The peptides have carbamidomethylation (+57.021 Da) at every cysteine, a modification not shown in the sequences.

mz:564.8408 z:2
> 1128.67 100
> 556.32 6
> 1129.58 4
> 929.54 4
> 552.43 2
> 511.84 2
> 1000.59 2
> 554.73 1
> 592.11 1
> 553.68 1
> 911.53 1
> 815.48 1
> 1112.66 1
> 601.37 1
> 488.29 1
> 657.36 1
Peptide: KANK(+86.04)ILEAR
Estimated probability: 35%
Other possibilities: something unlisted (confidence 65%)
Precursor neutral mass: 1127.667 Da
Annotation: 488.29 y4+; 556.32 precursor-NH3++; 601.37 y5+; 911.53 y7-H2O+; 929.54 y7+; 1000.59 y8+; 1128.67 precursor+

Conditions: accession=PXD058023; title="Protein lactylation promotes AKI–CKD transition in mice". The sample analysed here came from Mus musculus. The protease used was trypsin. Mass spectrometer used: timsTOF Pro. Peaks come from MaxQuant's processed lists, in which most multiply charged fragments are given as 1+.